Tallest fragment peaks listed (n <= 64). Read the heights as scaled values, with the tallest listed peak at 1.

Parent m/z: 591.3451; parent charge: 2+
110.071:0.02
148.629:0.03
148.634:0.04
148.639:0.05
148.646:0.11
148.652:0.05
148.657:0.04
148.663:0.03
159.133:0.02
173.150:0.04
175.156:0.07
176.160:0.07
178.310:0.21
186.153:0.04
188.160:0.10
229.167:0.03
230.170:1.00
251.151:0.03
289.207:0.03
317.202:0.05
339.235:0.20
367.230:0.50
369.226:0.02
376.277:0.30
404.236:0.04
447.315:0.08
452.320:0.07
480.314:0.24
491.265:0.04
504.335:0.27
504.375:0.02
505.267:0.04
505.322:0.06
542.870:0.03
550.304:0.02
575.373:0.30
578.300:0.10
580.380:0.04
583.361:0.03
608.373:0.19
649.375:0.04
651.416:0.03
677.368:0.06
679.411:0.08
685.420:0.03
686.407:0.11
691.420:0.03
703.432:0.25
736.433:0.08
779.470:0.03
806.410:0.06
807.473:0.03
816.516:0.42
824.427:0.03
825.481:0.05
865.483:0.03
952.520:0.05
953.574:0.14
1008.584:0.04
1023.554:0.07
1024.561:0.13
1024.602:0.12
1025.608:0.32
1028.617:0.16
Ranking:
* [TMT6plex]-SSSSVEK[TMT6plex] (0.90)
Explained intensity: 26%
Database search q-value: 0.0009
Source protein: Actin-7 (ACT7, P53492)
Protein positions: 234-240
Species: Arabidopsis thaliana
Neutral mass: 1180.676 Da
Order not fixed by the main ion series: none
Peak identities: 376.277 y1; 505.322 y2; 691.420 y4; 865.483 y6; 317.202 b1; 404.236 b2; 491.265 b3; 578.300 b4; 677.368 b5; 806.410 b6; 289.207 a1; 550.304 a4; 649.375 a5; 230.170 tag ion
Another precursor seems to contribute: [TMT6plex]-HLQAGAK[TMT6plex] (2+, m/z 591.87): 447.315 y2; 480.314 b2; 504.335 y3; 575.373 y4; 608.373 b3; 679.411 b4; 703.432 y5; 736.433 b5; 807.473 b6; 816.516 y6

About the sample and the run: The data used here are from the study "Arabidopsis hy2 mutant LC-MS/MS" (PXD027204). Source species: Arabidopsis thaliana. Experimental condition: strain: Col-4; material: seedlings; genotype: wild type; medium: half-strength Murashige and Skoog, 1% sucrose, agar; fraction: 5. Digestion: trypsin. Fragmentation by HCD; spectra measured on Orbitrap Fusion Lumos.